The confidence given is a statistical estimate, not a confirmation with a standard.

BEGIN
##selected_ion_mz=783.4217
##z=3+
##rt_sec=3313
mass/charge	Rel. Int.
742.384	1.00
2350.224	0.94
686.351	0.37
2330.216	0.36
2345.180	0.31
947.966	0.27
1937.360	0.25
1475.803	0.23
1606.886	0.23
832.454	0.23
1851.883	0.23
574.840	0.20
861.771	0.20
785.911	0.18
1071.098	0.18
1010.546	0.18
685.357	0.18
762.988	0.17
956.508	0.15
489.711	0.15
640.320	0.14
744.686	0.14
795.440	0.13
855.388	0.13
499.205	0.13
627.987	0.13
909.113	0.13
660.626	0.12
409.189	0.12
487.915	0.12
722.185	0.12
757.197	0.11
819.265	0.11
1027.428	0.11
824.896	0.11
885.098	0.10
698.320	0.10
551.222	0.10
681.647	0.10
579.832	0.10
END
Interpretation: VQLLHKEQTVSETLGPGGEAVR
Posterior probability: 60%
Alternative assignments: other (40%)
Measured neutral mass: 2347.243 Da
Interpreted peaks: 579.832 is b10-H2O++ | 685.357 is y7 | 742.384 is y8 | 795.440 is b14-NH3++ | 832.454 is b15++ | 947.966 is y18++ | 956.508 is y10 | 1475.803 is b13-H2O | 1606.886 is b14

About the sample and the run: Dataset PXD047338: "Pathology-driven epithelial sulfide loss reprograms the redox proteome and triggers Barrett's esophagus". Origin (species): Homo sapiens. Biopsies lysed in HEN buffer with NBF-Cl; persulfidated proteins enriched (dimedone-based switch) or total proteome after methanol/chloroform precipitation; trypsin digestion, HLB desalting; nanoLC C18 gradient, timsTOF Pro 2 PASEF DDA; PEAKS Online. Experimental condition: material: esophageal biopsy. Proteins were subjected to digestion with trypsin. For these measurements the instrument was timsTOF Pro 2.